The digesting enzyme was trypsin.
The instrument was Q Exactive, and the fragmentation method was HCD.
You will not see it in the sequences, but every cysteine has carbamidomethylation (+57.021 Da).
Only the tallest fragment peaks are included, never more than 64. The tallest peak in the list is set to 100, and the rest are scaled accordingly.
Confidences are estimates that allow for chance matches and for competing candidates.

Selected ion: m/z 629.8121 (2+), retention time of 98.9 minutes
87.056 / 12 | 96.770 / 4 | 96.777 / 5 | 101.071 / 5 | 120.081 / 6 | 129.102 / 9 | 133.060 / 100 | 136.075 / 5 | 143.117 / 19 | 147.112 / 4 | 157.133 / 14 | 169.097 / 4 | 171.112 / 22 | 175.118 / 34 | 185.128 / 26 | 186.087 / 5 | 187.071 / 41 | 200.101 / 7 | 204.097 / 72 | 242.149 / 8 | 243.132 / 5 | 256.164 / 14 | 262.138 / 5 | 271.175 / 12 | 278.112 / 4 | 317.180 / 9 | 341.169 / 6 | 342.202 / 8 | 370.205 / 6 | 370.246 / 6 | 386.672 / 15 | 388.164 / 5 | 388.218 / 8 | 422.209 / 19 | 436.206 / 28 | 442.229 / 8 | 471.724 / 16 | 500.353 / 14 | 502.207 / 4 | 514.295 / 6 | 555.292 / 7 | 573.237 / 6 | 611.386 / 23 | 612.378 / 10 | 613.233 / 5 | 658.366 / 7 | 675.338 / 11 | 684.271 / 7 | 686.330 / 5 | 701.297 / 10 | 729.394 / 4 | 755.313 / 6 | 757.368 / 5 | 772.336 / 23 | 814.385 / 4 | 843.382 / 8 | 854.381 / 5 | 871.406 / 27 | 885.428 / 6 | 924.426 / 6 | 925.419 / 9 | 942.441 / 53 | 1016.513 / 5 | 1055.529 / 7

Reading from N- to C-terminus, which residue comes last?
Asparagine (N).

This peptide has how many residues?
Length: 13 residues.

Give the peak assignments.
mz,ion
133.060,y1+
204.097,y2+
317.180,y3+
388.218,y4+
171.112,b2+
242.149,b3+
370.205,b4+
772.336,b8+
871.406,b9+
942.441,b10+
1055.529,b11+
186.087,y2-H2O+
187.071,y2-NH3+
755.313,b8-NH3+
854.381,b9-NH3+
924.426,b10-H2O+
925.419,b10-NH3+
143.117,a2+
157.133,internal-AL-CO
185.128,internal-AL
200.101,internal-AQ
256.164,internal-ALA
388.164,internal-CGVA
87.056,Imm-N
101.071,Imm-Q

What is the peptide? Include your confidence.
1. AVAQGQCGVALAN (high)

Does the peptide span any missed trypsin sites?
Missed cleavages: none.

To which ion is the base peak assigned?
The signal at m/z 133.060 corresponds to y1+, namely the last residue (N), charge 1+.

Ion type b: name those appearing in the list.
b2, b3, b4, b8, b9, b10 and b11.

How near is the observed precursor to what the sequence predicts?
m/z (calc) = 629.8141; error = -3.1 ppm.